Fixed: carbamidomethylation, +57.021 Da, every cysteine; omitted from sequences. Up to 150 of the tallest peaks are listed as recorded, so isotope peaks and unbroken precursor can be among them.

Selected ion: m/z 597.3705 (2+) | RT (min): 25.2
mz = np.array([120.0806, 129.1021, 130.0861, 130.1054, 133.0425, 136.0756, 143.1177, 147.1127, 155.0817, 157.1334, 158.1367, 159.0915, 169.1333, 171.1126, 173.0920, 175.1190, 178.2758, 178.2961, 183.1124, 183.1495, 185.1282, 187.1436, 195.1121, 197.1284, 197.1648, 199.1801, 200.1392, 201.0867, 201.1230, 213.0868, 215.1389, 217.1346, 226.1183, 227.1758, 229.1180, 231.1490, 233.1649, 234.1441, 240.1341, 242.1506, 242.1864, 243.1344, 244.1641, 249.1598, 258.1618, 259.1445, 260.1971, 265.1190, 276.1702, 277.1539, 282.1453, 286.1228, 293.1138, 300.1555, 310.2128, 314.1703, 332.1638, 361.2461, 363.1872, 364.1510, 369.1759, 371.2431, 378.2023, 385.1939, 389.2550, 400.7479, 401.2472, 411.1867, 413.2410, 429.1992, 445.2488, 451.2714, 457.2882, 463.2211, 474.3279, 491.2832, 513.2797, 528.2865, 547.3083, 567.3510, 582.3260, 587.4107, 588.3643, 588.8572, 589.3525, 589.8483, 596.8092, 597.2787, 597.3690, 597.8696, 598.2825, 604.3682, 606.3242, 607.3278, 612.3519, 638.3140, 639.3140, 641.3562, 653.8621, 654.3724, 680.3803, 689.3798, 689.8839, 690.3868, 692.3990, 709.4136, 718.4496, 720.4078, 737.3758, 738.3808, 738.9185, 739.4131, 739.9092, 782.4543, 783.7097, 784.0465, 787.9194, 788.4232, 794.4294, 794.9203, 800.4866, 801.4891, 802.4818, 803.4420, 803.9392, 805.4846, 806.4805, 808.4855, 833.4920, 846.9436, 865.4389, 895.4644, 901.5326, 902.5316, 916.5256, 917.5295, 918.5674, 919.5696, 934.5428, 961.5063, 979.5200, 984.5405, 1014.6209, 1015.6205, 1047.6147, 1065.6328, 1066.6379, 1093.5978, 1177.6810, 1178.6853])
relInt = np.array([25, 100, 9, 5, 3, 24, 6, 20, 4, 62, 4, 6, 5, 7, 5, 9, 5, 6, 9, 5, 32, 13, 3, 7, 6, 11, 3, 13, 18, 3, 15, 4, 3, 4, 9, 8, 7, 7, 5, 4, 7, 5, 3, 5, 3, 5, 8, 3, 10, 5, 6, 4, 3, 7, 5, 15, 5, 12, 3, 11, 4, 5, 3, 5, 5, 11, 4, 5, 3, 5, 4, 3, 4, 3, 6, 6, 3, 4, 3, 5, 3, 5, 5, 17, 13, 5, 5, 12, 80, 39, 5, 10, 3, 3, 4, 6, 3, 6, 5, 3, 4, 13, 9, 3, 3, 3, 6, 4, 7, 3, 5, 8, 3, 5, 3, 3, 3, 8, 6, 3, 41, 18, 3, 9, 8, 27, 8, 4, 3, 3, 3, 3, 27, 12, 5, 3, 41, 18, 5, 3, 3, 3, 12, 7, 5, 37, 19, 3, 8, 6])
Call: KFLSMLLTLK
Chance of being right: 99%
PTMs: none
Error: +0.9 ppm
Matched intensity: 43%
Cleavages seen: 9 of 9
Measured neutral mass: 1192.726 Da
Fragment ions: 120.0806 is F immonium | 129.1021 is y(1)-H2O | 130.0861 is y(1)-NH3 | 130.1054 is y(1)-H2O isotope | 147.1127 is y(1) | 242.1864 is y(2)-H2O | 258.1618 is b(2)-H2O | 259.1445 is b(2)-NH3 | 260.1971 is y(2) | 276.1702 is b(2) | 332.1638 is int LSM | 361.2461 is y(3) | 371.2431 is b(3)-H2O | 389.2550 is b(3) | 445.2488 is int LSML | 451.2714 is y(8)-NH3²⁺ | 474.3279 is y(4) | 587.4107 is y(5) | 588.3643 is precursor-H2O²⁺ | 588.8572 is precursor-NH3²⁺ | 597.3690 is precursor²⁺ | 597.8696 is precursor²⁺ isotope | 718.4496 is y(6) | 720.4078 is b(6) | 805.4846 is y(7) | 806.4805 is y(7) isotope | 833.4920 is b(7) | 901.5326 is y(8)-NH3 | 902.5316 is y(8)-NH3 isotope | 916.5256 is b(8)-H2O | 917.5295 is b(8)-H2O isotope | 918.5674 is y(8) | 919.5696 is y(8) isotope | 934.5428 is b(8) | 1047.6147 is b(9) | 1065.6328 is y(9) | 1066.6379 is y(9) isotope

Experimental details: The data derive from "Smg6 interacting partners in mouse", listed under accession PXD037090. The sample comes from Mus musculus. The proteins underwent trypsin digestion. Peptides were fragmented with HCD and the spectra were recorded on LTQ Orbitrap Elite.